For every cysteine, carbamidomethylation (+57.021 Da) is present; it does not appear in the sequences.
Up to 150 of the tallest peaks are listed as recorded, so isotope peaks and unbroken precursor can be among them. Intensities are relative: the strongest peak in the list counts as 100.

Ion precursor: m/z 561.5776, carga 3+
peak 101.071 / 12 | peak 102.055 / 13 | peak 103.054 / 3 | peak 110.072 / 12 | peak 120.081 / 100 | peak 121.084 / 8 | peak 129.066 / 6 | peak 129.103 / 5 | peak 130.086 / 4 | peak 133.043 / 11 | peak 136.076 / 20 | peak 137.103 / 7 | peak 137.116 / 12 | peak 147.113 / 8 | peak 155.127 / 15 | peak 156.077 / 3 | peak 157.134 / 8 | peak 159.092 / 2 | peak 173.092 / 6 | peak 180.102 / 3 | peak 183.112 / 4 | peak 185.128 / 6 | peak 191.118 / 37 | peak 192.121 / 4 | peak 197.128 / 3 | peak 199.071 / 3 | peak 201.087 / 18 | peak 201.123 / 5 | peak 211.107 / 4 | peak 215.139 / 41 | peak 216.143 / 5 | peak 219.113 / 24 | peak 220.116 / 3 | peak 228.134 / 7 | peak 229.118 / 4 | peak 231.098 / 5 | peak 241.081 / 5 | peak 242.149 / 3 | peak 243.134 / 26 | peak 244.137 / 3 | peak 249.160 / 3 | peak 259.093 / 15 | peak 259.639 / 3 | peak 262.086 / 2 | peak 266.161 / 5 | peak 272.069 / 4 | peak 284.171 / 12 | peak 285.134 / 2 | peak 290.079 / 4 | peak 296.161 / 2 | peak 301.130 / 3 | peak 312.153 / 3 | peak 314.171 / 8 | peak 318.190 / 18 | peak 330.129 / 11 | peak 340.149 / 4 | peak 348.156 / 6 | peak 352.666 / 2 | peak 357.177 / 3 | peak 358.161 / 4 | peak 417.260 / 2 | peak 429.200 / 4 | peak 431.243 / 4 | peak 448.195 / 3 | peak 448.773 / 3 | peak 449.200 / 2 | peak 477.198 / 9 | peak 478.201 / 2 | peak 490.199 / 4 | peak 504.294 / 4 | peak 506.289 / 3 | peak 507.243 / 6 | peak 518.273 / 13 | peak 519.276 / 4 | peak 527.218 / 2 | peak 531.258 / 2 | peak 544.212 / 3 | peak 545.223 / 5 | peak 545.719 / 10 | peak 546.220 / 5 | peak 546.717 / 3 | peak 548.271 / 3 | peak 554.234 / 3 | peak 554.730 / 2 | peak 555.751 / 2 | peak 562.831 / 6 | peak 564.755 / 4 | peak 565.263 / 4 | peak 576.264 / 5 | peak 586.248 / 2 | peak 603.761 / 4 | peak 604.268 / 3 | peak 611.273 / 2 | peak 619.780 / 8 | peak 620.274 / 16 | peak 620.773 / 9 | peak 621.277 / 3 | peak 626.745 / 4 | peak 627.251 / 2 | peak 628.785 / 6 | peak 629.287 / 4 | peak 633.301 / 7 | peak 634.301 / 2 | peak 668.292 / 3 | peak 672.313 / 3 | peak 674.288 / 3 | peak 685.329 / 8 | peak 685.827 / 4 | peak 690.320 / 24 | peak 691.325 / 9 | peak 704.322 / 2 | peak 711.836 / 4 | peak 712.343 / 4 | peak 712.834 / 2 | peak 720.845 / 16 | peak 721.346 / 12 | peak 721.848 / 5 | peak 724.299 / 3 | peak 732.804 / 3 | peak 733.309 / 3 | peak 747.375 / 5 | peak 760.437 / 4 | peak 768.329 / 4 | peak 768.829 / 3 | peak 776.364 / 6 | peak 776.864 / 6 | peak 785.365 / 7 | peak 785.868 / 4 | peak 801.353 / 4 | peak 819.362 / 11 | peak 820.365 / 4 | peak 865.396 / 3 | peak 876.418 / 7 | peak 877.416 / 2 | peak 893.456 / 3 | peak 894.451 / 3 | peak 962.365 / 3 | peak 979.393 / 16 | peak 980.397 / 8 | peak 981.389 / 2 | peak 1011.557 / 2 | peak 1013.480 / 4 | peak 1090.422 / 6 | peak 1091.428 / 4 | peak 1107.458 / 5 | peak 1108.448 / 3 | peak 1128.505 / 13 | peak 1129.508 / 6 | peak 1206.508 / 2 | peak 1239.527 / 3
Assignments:
101.071,immonium Q
102.055,immonium E
110.072,immonium H
120.081,immonium F
121.084,immonium F M+1
129.103,y1-H2O
130.086,y1-NH3
133.043,immonium C(cam)
147.113,y1
173.092,int. AE-CO
191.118,a2
192.121,a2 M+1
201.087,int. AE
201.123,int. EV-CO
211.107,int. EV-H2O
219.113,b2
220.116,b2 M+1
228.134,int. VQ
229.118,int. EV
231.098,int. EE-CO
241.081,int. EE-H2O
259.093,int. EE
259.639,y4++
262.086,int. CE-CO
266.161,y2-H2O
272.069,int. CE-H2O
284.171,y2
285.134,int. FH
290.079,int. CE
330.129,int. AEE
340.149,int. EEV-H2O
348.156,b3
357.177,int. EVQ
358.161,int. EEV
429.200,int. AEEV
431.243,y3
449.200,a4
477.198,b4
478.201,b4 M+1
490.199,y8++
518.273,y4
519.276,y4 M+1
545.223,y9-H2O++
545.719,y9-NH3++
546.220,y9-NH3++ M+1
546.717,y9-NH3++ M+2
548.271,a5
554.234,y9++
576.264,b5
603.761,y10++
604.268,y10++ M+1
633.301,y5
634.301,y5 M+1
668.292,y11++
672.313,y6-H2O
690.320,y6
691.325,y6 M+1
704.322,b6
724.299,y12-NH3++
732.804,y12++
733.309,y12++ M+1
768.329,y13++
768.829,y13++ M+1
801.353,y7-H2O
819.362,y7
820.365,y7 M+1
962.365,y8-NH3
979.393,y8
980.397,y8 M+1
1090.422,y9-NH3
1091.428,y9-NH3 M+1
1107.458,y9
1206.508,y10
ID: FAEEVQCEGN[+0.9840]SFHK
Match confidence: 0.99
Chemical formula: C72H103N19O26S; Precursor mass error: +4.0 ppm; Intensity explained: 56%; Bond coverage: 13 of 13; Protein: Cysteine and glycine-rich protein 1 (CSRP1, P21291); Organism: Homo sapiens; Measured neutral mass: 1681.711 Da

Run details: The sample was taken from Homo sapiens. The sample: material: formalin-fixed paraffin-embedded tumor tissue; clinical group: diffuse large B-cell lymphoma; mixed: patient tumor and super-SILAC cell line standard; extract: tryptic peptides, strong anion exchange fractionation. Precursor fragmentation: HCD.